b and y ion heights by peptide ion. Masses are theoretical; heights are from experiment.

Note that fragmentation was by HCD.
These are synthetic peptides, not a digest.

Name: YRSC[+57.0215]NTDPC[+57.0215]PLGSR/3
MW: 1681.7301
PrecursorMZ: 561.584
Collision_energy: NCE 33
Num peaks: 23
175.119 4 y1
265.158 12 y5^2
319.172 8 y3
320.172 6 b2
341.142 2 b5^2
345.174 3 y6^2
391.666 5 b6^2
393.700 21 y7^2
407.204 1 b3
432.257 7 y4
449.180 3 b7^2
497.706 1 b8^2
529.309 100 y5
567.234 7 b4
577.721 1 b9^2
681.277 12 b5
689.340 12 y6
782.325 5 b6
786.393 58 y7
897.352 61 b7
901.420 2 y8
994.405 2 b8
1154.435 3 b9

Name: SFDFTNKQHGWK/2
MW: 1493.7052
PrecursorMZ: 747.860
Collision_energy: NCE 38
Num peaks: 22
147.113 33 y1
235.108 100 b2
333.192 24 y2
350.135 99 b3
390.214 43 y3
449.238 6 y7^2
497.203 3 b4
499.762 11 y8^2
527.273 56 y4
553.257 4 b9^2
573.296 7 y9^2
581.767 4 b10^2
598.251 3 b5
630.810 7 y10^2
655.331 20 y5
783.426 20 y6
840.389 4 b7
897.469 27 y7
968.447 8 b8
998.517 29 y8
1145.585 14 y9
1260.612 16 y10

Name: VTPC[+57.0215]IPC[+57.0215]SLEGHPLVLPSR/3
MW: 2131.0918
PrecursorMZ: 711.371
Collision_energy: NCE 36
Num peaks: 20
175.119 14 y1
201.123 19 b2
359.204 35 y3
391.250 4 y7^2
458.207 7 b4
459.780 2 y8^2
472.288 33 y4
571.356 13 y5
652.870 7 y12^2
684.440 8 y6
732.885 12 y13^2
781.493 100 y7
837.953 4 y15^2
918.552 14 y8
975.573 29 y9
1104.616 22 y10
1217.700 10 y11
1304.732 18 y12
1464.763 2 y13
1561.816 17 y14

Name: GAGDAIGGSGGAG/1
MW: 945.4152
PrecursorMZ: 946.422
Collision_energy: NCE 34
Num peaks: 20
129.066 22 b2
147.076 10 y2
186.087 23 b3
204.098 10 y3
261.119 21 y4
301.114 72 b4
348.151 14 y5
372.151 100 b5
405.173 12 y6
462.194 49 y7
485.235 16 b6
542.257 6 b7
575.278 19 y8
599.278 4 b8
646.315 3 y9
686.310 4 b9
743.332 3 b10
800.353 3 b11
818.364 1 y11
871.390 2 b12

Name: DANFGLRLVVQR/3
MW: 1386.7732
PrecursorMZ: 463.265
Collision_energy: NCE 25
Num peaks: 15
175.119 2 y1
187.071 16 b2
301.114 6 b3
303.178 1 y2
385.753 3 y6^2
402.246 9 y3
442.295 5 y7^2
448.183 1 b4
470.806 43 y8^2
501.314 2 y4
544.340 46 y9^2
601.362 100 y10^2
607.338 2 b11^2
614.398 2 y5
636.880 4 y11^2

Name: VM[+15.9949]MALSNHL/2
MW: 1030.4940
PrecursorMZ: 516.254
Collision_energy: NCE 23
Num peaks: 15
132.102 7 y1
247.111 37 b2
269.161 5 y2
378.152 12 b3
383.204 3 y3
449.189 12 b4
450.707 6 b8^2
466.720 26 y8^2
470.236 16 y4
562.273 5 b5
583.320 22 y5
654.357 27 y6
763.348 1 b7
785.397 100 y7
932.433 8 y8